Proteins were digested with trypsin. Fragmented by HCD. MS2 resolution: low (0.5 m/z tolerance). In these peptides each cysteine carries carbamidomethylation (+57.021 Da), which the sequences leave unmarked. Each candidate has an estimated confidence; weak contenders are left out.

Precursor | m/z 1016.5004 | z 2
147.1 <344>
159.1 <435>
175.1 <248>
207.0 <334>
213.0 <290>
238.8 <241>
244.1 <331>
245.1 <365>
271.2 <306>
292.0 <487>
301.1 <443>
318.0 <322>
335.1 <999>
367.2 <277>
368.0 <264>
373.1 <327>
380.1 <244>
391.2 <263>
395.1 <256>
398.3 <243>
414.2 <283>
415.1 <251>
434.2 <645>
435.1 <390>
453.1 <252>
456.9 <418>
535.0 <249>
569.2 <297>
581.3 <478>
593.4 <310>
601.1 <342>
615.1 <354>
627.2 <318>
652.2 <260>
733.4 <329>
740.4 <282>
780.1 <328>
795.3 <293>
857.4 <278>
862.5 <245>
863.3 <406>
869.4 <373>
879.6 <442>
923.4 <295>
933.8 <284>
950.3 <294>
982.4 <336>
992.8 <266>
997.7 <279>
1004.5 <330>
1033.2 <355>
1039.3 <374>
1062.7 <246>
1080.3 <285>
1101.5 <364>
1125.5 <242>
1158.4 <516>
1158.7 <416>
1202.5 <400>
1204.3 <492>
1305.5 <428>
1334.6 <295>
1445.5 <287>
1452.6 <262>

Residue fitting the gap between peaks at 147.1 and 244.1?
The two peaks differ by 97.0; this matches proline (P), residue mass 97.1.

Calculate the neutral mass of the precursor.
Subtract 1.00728 from the m/z and multiply the result by 2: 2030.986 Da.

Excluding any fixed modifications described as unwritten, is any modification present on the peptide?
Yes. To be listed: carbamylation on the N-terminus.

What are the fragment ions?
y1 at 147.1, y2 at 244.1, y3 at 301.1, y4 at 414.2, y7 at 733.4, y8 at 862.5, b1 at 207.0, b2 at 335.1, b3 at 434.2, b4 at 581.3, b2-NH3 at 318.0, b6-H2O at 857.4

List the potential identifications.
(+43.01)-YQVFFFGTHETAFLGPK
Estimated confidence: 90%

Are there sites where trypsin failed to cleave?
It has none.